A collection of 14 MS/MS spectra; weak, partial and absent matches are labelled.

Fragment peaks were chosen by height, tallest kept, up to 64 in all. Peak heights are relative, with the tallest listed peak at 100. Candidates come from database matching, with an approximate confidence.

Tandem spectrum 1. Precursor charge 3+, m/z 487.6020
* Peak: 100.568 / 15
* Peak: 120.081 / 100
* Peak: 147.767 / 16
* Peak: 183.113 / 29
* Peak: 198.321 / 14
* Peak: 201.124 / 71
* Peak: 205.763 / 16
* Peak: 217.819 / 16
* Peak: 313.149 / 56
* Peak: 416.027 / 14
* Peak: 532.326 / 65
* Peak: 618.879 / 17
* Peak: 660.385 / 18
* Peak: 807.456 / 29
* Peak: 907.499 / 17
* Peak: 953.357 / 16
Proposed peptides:
1) EVPNTLFQMLLR	probable
Modifications: none | Measured neutral mass: 1459.784 Da
Peak identities:
* 120.081 = immonium F
* 201.124 = a2
* 313.149 = int PNT
* 532.326 = y4
* 660.385 = y5
* 807.456 = y6

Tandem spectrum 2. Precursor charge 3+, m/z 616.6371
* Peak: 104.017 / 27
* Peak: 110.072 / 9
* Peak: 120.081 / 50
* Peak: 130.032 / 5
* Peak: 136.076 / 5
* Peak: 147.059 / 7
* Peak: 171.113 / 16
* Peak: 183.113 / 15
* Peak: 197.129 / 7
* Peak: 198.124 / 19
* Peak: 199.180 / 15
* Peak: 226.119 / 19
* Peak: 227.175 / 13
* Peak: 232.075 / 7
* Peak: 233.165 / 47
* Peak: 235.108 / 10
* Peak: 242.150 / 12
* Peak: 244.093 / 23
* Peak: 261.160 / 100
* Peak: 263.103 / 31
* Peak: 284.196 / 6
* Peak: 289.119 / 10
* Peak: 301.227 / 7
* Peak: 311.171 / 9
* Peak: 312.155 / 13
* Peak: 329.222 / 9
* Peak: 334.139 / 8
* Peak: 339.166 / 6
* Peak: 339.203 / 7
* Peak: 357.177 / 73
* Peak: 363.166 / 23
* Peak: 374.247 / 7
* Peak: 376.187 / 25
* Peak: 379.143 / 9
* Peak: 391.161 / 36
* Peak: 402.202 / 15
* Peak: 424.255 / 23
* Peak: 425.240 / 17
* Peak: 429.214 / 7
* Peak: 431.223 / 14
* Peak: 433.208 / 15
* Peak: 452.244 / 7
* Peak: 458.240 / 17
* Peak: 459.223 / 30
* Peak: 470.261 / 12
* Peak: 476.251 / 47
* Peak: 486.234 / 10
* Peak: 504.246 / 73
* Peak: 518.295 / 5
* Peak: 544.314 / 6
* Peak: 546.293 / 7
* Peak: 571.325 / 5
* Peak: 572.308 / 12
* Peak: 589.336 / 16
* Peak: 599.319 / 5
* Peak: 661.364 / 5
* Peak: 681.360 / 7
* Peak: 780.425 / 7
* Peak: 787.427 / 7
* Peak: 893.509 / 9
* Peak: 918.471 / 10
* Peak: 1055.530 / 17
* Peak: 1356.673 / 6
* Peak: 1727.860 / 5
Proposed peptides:
1) C[+71.0371]GFLGMLHMEIIQER	probable
Measured neutral mass: 1846.889 Da
Peak identities:
* 110.072 = immonium H
* 120.081 = immonium F
* 147.059 = a1
* 232.075 = b2
* 379.143 = b3
* 787.427 = y6
* 918.471 = y7
* 1055.530 = y8
* 1356.673 = y11

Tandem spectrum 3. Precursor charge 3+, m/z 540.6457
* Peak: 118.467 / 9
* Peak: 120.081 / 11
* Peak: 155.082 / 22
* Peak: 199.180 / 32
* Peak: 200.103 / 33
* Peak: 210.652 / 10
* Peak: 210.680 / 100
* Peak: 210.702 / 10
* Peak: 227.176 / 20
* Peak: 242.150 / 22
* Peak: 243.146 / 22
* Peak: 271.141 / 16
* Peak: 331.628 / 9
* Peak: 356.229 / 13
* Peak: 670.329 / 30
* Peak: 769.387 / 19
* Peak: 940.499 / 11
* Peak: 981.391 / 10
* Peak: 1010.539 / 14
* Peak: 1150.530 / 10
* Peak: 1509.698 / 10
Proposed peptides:
1) AGAALILAGLVAEGHTR	probable
Modifications: none | Measured neutral mass: 1618.915 Da
Peak identities:
* 200.103 = b3
* 242.150 = int LAG
* 243.146 = a4
* 271.141 = b4
* 670.329 = y6
* 769.387 = y7
* 1010.539 = y10

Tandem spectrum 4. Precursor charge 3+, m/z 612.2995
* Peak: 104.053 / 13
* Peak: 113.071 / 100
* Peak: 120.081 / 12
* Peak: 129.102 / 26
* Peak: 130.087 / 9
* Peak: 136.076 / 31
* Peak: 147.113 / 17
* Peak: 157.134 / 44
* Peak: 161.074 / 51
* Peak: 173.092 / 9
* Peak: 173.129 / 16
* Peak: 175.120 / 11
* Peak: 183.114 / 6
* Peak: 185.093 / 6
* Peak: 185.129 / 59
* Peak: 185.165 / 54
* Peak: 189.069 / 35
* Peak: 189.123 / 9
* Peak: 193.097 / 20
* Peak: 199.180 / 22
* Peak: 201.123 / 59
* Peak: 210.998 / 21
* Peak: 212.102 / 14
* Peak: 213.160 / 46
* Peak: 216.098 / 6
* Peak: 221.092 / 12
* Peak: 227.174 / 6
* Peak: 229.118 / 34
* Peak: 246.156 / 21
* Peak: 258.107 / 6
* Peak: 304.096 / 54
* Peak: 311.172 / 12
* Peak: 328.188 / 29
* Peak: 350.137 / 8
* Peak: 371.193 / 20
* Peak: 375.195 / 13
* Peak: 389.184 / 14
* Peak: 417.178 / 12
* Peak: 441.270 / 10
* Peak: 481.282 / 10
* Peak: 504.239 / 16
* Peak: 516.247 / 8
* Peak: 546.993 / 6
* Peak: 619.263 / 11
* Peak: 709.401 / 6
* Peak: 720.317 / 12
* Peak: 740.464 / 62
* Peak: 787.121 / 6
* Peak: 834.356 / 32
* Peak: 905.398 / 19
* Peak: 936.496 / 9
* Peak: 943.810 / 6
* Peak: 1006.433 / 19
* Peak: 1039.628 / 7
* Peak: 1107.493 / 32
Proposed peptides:
1) GMDIVIVTTANTDEEAR	confident
Modifications: none | Measured neutral mass: 1833.877 Da
Peak identities:
* 104.053 = immonium M
* 161.074 = a2
* 175.120 = y1
* 189.069 = b2
* 246.156 = y2
* 304.096 = b3
* 328.188 = int DIV
* 375.195 = y3
* 389.184 = a4
* 417.178 = b4
* 441.270 = int DIVI
* 504.239 = y4
* 516.247 = b5
* 619.263 = y5
* 720.317 = y6
* 834.356 = y7
* 905.398 = y8
* 1006.433 = y9
* 1107.493 = y10

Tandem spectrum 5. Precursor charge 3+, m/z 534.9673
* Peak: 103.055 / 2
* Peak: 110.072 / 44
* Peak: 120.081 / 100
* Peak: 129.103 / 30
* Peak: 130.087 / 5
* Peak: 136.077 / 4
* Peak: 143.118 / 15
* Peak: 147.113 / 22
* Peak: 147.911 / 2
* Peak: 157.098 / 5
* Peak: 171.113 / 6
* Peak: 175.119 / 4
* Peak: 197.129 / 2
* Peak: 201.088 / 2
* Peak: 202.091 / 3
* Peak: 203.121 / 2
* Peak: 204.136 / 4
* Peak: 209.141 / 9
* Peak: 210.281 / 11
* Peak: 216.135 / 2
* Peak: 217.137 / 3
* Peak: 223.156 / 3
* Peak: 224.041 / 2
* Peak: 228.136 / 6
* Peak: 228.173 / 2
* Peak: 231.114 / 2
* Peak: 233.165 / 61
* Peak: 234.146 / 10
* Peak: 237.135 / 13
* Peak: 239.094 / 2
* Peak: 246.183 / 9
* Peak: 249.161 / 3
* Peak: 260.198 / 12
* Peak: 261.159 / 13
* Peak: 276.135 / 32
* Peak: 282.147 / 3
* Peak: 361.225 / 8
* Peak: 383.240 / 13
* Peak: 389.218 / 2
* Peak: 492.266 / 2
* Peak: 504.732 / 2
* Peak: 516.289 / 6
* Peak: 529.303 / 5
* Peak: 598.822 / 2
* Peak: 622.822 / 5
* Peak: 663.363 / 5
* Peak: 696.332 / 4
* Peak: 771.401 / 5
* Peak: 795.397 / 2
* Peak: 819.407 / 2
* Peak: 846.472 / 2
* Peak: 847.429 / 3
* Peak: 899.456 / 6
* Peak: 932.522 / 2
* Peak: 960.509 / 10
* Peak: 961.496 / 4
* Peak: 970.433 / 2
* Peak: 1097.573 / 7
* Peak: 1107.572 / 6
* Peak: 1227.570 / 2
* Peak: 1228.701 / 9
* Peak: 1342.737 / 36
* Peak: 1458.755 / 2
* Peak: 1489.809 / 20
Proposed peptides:
1) LFNGPVRGEHLHVK	likely
2) LFNGPVRGEHIHVK	unlikely
Measured neutral mass: 1601.880 Da
Peak identities (top candidate):
* 110.072 = immonium H
* 120.081 = immonium F
* 129.103 = y1-18
* 130.087 = y1-17
* 147.113 = y1
* 197.129 = int PV
* 209.141 = int HV-28
* 228.173 = y2-18
* 233.165 = a2
* 237.135 = int HV
* 246.183 = y2
* 261.159 = b2
* 383.240 = y3
* 529.303 = y9-17^2
* 663.363 = y12-17^2
* 1107.572 = b10
* 1228.701 = y11
* 1342.737 = y12
* 1489.809 = y13

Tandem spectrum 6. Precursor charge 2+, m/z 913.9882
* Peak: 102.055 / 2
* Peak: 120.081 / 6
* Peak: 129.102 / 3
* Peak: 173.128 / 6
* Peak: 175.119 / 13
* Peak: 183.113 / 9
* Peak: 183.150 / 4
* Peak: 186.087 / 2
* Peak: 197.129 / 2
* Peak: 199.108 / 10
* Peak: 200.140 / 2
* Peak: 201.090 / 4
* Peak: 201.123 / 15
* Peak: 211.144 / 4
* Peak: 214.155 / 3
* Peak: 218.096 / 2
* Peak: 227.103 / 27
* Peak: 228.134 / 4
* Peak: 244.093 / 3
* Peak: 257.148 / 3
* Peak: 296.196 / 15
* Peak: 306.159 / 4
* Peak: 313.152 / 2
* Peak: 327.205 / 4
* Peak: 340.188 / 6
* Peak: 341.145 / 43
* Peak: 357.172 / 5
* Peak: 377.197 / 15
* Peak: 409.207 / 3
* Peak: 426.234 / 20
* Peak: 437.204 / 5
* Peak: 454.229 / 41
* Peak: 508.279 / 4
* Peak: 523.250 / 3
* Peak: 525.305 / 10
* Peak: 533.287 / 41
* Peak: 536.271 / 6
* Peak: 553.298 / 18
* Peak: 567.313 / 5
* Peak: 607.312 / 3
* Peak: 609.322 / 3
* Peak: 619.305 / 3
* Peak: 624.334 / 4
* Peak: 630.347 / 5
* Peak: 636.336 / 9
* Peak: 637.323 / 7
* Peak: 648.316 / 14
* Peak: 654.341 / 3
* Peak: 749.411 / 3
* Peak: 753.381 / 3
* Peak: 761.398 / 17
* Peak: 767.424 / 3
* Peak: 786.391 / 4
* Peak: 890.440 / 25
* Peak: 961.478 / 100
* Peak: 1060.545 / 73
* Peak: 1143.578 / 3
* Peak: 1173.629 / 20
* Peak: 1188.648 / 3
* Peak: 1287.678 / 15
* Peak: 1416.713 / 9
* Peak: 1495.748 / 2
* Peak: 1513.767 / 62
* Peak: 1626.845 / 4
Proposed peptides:
1) ISLPENLVAELDGVAMR	confident
Modifications: none | Measured neutral mass: 1825.962 Da
Peak identities:
* 102.055 = immonium E
* 173.128 = a2
* 175.119 = y1
* 183.113 = b2-18
* 183.150 = int LP-28
* 199.108 = int PE-28
* 200.140 = int NL-28
* 201.123 = b2
* 211.144 = int LP
* 227.103 = int PE
* 228.134 = int NL
* 244.093 = int EN
* 296.196 = b3-18
* 306.159 = y2
* 327.205 = int NLV
* 340.188 = int LPE
* 341.145 = int PEN
* 377.197 = y3
* 454.229 = int LPEN
* 533.287 = y5
* 553.298 = int PENLV
* 624.334 = int PENLVA
* 636.336 = b6-18
* 637.323 = b6-17
* 648.316 = y6
* 654.341 = b6
* 761.398 = y7
* 767.424 = b7
* 890.440 = y8
* 961.478 = y9
* 1060.545 = y10
* 1173.629 = y11
* 1287.678 = y12
* 1416.713 = y13
* 1495.748 = y14-18
* 1513.767 = y14
* 1626.845 = y15

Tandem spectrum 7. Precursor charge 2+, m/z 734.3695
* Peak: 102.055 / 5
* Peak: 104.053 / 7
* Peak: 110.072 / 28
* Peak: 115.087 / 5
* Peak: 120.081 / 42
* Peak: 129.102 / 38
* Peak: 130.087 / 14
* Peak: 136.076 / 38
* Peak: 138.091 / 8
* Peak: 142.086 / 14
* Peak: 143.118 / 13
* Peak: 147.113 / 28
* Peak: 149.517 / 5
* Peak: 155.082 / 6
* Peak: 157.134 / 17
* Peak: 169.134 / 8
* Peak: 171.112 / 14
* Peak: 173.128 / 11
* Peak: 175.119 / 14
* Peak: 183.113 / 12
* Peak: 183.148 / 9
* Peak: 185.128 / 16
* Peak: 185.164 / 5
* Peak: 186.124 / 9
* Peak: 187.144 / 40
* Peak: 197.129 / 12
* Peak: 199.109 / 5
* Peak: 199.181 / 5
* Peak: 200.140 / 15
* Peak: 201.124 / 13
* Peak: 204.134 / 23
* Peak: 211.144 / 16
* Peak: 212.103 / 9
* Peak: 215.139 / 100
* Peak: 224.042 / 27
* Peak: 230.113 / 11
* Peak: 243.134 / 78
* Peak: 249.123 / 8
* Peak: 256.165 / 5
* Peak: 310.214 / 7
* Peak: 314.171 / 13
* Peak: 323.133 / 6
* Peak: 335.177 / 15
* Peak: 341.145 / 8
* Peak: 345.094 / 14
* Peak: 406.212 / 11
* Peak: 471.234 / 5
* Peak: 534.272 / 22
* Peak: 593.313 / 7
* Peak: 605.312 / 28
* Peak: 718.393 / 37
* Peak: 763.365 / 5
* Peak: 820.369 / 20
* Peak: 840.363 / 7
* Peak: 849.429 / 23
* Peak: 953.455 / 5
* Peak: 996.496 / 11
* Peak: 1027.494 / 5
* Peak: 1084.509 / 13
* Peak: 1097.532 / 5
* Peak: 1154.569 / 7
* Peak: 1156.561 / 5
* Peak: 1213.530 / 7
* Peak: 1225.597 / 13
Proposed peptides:
1) IEAGTFMIAGAAMGK	confident
Modifications: none | Measured neutral mass: 1466.724 Da
Peak identities:
* 102.055 = immonium E
* 104.053 = immonium M
* 120.081 = immonium F
* 129.102 = y1-18
* 130.087 = y1-17
* 147.113 = y1
* 157.134 = int IA-28
* 185.128 = int IA
* 186.124 = y2-18
* 204.134 = y2
* 212.103 = int AGT-18
* 215.139 = a2
* 230.113 = int AGT
* 243.134 = b2
* 249.123 = int TF
* 314.171 = b3
* 335.177 = y3
* 406.212 = y4
* 534.272 = y6
* 605.312 = y7
* 718.393 = y8
* 849.429 = y9
* 996.496 = y10
* 1097.532 = y11
* 1154.569 = y12
* 1225.597 = y13

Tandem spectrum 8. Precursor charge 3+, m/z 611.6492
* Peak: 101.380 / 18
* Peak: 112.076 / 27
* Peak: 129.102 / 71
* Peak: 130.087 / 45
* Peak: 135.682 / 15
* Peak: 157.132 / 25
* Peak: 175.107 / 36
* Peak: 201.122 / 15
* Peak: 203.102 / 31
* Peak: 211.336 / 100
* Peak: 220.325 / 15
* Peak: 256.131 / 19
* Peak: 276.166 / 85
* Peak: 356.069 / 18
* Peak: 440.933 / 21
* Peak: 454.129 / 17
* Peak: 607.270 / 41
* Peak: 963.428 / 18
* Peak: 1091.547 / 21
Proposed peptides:
1) TTAQQVLKEAGVSEDTR	probable
Modifications: none | Measured neutral mass: 1831.926 Da
Peak identities:
* 175.107 = a2
* 203.102 = b2
* 256.131 = b3-18
* 276.166 = y2
* 607.270 = y5
* 963.428 = y9
* 1091.547 = y10

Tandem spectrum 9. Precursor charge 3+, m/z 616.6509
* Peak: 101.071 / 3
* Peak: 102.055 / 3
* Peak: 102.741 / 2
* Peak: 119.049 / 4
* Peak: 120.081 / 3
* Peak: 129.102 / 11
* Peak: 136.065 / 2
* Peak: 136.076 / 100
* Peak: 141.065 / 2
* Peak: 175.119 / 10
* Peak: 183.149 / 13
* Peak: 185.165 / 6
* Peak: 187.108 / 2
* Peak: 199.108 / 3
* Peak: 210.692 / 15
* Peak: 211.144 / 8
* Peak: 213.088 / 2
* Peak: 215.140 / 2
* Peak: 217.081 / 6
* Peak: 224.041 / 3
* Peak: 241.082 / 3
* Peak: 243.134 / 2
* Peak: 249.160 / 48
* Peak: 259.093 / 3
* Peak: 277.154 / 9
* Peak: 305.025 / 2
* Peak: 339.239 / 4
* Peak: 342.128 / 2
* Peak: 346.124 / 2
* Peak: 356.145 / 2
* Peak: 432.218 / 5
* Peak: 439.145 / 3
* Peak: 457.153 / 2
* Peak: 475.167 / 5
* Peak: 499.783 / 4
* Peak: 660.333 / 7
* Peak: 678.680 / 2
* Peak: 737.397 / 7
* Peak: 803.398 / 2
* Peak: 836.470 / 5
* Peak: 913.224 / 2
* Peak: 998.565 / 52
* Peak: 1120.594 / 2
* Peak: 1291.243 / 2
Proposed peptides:
1) YLEETDVPLKLDQER	probable
Modifications: none | Measured neutral mass: 1846.931 Da
Peak identities:
* 101.071 = immonium Q
* 102.055 = immonium E
* 136.076 = immonium Y
* 175.119 = y1
* 183.149 = int PL-28
* 211.144 = int PL
* 215.140 = int LE-28
* 217.081 = int TD
* 241.082 = int EE-18
* 243.134 = int LE
* 249.160 = a2
* 259.093 = int EE
* 277.154 = b2
* 339.239 = int PLK
* 346.124 = int ETD
* 432.218 = y3
* 475.167 = int EETD
* 499.783 = y8^2
* 660.333 = y5
* 998.565 = y8

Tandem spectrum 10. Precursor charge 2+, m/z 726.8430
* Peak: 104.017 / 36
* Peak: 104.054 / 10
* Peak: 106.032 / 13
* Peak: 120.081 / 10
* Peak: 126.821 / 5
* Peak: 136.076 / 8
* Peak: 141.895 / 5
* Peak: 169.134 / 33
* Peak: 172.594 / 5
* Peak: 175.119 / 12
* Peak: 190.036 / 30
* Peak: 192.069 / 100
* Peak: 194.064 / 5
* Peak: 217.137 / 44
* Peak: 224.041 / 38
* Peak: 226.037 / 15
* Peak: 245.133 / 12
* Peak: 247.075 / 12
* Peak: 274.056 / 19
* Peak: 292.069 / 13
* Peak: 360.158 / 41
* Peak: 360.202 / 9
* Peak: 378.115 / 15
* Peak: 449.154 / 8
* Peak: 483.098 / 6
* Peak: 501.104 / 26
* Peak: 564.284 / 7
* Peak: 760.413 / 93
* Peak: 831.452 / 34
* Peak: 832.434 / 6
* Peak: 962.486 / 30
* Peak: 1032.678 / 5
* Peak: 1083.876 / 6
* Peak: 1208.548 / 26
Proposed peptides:
1) IMDMMAPVGFGQR	confident
Modifications: none | Measured neutral mass: 1451.671 Da
Peak identities:
* 104.054 = immonium M
* 120.081 = immonium F
* 175.119 = y1
* 217.137 = a2
* 245.133 = b2
* 247.075 = int MD
* 360.158 = b3
* 360.202 = y3
* 378.115 = int MDM
* 449.154 = int DMMA
* 564.284 = y5
* 760.413 = y7
* 831.452 = y8
* 962.486 = y9
* 1208.548 = y11

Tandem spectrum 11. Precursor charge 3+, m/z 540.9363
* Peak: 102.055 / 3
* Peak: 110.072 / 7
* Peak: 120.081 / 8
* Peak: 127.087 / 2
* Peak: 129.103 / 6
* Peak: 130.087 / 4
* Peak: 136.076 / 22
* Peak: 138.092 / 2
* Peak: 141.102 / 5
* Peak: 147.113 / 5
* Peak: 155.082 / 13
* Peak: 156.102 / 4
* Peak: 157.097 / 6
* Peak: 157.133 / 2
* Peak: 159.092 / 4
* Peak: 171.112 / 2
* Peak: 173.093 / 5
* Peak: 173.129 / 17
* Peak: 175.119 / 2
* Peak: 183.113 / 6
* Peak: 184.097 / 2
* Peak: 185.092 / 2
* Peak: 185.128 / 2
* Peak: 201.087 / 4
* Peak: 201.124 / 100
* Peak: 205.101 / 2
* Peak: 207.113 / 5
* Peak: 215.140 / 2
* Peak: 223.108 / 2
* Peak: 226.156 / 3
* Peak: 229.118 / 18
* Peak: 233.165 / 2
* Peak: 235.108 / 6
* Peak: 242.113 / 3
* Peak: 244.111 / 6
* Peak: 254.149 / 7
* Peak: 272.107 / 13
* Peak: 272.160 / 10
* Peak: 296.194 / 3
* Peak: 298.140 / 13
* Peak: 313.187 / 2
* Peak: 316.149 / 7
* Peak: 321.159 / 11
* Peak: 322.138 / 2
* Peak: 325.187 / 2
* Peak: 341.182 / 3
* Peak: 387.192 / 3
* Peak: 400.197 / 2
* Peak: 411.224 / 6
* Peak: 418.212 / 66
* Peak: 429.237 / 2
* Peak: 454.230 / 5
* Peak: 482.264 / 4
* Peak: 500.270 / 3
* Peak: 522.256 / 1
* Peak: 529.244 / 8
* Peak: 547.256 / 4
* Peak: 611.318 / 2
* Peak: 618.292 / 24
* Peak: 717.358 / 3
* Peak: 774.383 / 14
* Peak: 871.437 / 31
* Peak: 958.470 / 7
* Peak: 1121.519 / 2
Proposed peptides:
1) DLSLAYSPGVAEPC[+71.0371]K	probable
Measured neutral mass: 1619.787 Da
Peak identities:
* 102.055 = immonium E
* 127.087 = int PG-28
* 129.103 = y1-18
* 130.087 = y1-17
* 136.076 = immonium Y
* 147.113 = y1
* 155.082 = int PG
* 157.097 = int GV
* 157.133 = int LA-28
* 171.112 = int VA
* 173.093 = int AE-28
* 185.092 = int SP
* 185.128 = int LA
* 201.087 = int AE
* 201.124 = a2
* 207.113 = int AY-28
* 229.118 = b2
* 235.108 = int AY
* 242.113 = int SPG
* 244.111 = int PC[+71.0371]-28
* 254.149 = int PGV
* 272.107 = int PC[+71.0371]
* 272.160 = int SLA
* 298.140 = b3-18
* 316.149 = b3
* 321.159 = y2
* 322.138 = int AYS
* 325.187 = int PGVA
* 341.182 = int SPGV
* 411.224 = b4-18
* 418.212 = y3
* 429.237 = b4
* 454.230 = int PGVAE
* 482.264 = b5-18
* 500.270 = b5
* 529.244 = y4-18
* 547.256 = y4
* 618.292 = y5
* 717.358 = y6
* 774.383 = y7
* 871.437 = y8
* 958.470 = y9
* 1121.519 = y10

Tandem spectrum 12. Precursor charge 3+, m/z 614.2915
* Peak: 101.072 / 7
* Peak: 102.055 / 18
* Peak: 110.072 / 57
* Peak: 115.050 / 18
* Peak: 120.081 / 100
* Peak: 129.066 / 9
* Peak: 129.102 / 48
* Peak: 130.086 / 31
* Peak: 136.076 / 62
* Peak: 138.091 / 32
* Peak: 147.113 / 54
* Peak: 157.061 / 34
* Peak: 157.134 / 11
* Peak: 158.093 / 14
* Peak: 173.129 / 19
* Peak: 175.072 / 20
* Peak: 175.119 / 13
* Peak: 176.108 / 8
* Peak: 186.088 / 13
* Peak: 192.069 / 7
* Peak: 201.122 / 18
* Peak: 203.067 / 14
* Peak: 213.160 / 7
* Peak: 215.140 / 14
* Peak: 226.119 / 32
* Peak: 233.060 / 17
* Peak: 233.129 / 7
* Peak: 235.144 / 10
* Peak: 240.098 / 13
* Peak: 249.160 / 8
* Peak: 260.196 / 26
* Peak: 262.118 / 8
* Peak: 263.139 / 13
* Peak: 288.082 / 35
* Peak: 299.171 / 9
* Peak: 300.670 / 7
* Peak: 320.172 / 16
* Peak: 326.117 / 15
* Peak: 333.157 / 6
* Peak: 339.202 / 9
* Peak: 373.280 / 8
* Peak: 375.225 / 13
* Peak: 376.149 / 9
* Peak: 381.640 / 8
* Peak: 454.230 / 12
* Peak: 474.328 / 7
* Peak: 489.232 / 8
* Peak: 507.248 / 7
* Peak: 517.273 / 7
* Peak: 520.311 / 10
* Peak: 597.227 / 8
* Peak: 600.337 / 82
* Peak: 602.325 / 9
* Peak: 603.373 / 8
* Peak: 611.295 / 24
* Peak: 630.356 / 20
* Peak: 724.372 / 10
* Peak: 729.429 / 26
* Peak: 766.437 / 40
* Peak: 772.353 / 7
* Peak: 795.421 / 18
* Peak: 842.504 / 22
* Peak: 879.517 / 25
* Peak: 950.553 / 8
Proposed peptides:
1) QQDENM(ox)EALYETIIK	confident
Modifications: oxidation on M6 | Measured neutral mass: 1839.853 Da
Peak identities:
* 101.072 = a1
* 102.055 = immonium E
* 129.102 = y1-18
* 130.086 = y1-17
* 136.076 = immonium Y
* 147.113 = y1
* 240.098 = b2-17
* 260.196 = y2
* 373.280 = y3
* 474.328 = y4
* 507.248 = int LYET
* 597.227 = b5-18
* 603.373 = y5
* 766.437 = y6
* 879.517 = y7
* 950.553 = y8

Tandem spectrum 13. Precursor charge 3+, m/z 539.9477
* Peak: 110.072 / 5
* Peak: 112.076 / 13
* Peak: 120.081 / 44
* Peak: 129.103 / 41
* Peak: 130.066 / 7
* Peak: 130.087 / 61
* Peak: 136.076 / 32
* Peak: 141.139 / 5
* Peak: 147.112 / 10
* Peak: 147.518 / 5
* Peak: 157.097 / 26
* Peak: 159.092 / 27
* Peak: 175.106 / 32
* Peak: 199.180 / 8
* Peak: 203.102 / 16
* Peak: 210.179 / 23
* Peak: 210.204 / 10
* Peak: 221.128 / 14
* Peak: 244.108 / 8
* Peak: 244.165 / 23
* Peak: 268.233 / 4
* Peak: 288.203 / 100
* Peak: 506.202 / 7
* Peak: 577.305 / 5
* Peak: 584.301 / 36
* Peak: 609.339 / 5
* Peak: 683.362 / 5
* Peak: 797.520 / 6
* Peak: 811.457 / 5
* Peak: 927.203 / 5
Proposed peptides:
1) TTFDWGVKVPENPK	probable
Modifications: none | Measured neutral mass: 1616.821 Da
Peak identities:
* 120.081 = immonium F
* 129.103 = y1-18
* 130.087 = y1-17
* 147.112 = y1
* 157.097 = int GV
* 159.092 = immonium W
* 175.106 = a2
* 203.102 = b2
* 244.108 = int WG
* 244.165 = y2
* 506.202 = int FDWG
* 584.301 = y5
* 683.362 = y6
* 811.457 = y7

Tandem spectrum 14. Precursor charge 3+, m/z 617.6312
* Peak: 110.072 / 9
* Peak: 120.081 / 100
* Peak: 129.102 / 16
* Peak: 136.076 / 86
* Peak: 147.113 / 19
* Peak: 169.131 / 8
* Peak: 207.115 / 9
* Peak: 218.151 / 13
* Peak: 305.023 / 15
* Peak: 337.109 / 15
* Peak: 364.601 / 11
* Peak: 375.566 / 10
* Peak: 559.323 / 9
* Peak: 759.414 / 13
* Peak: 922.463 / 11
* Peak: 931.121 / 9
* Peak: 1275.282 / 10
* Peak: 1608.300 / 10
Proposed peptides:
1) C[+71.0371]YFPSLFYAEQNVAK	probable
Measured neutral mass: 1849.872 Da
Peak identities:
* 120.081 = immonium F
* 129.102 = y1-18
* 136.076 = immonium Y
* 147.113 = y1
* 218.151 = y2
* 559.323 = y5
* 759.414 = y7
* 922.463 = y8

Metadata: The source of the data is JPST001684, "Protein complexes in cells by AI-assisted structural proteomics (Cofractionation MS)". This one is from Bacillus subtilis subsp. subtilis str. 168. Peptides were generated by digestion with trypsin. The instrument in this experiment was Q Exactive.